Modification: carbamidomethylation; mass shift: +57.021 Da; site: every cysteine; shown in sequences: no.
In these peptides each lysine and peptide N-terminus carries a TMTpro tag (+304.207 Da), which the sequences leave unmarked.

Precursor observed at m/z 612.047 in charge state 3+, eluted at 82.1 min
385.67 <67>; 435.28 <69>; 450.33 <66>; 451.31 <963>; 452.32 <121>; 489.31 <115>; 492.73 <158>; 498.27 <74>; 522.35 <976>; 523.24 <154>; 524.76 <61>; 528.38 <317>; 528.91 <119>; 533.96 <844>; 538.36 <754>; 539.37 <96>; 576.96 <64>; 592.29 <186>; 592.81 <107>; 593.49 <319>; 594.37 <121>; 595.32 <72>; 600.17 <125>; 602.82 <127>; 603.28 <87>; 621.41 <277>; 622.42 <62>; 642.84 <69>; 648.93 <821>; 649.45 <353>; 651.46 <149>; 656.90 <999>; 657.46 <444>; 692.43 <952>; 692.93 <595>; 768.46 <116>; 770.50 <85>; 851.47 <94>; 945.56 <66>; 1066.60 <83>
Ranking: {"LAPAIVDAQLSK": "firm"}
Mods: only the fixed ones | Chemical formula: C71[13C]14H146N16[15N]4O23 | Intensity explained: 46% | Bonds covered: 9 of 11 | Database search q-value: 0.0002 | Source protein: Putative lipoprotein (KY5_4872, A0A291QDK6) | Location: 276-287 | Organism: Streptomyces formicae | Order not fixed by the main ion series: L1-A2, P3-A4
Assigned peaks: 451.31 [y1 +K] | 538.36 [y2 +S] | 651.46 [y3 +L] | 489.31 [b2 +LA] | 657.46 [b4 +PA] | 770.50 [b5 +I] | 435.28 [b6^2 +V] | 492.73 [b7^2 +D] | 528.38 [b8^2 +A] | 592.29 [b9^2 +Q] | 648.93 [b10^2 +L] | 692.43 [b11^2 +S] | 452.32 [y1 13C] | 539.37 [y2 13C]

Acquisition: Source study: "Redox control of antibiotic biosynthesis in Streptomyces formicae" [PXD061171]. Origin (species): Streptomyces formicae. Experimental condition: material: whole-cell biomass; medium: SFM agar; time: 5 days growth. The proteins underwent trypsin digestion. Acquisition details: instrument Orbitrap Eclipse, fragmentation CID. The fragment scans are low resolution (about ±0.5 m/z).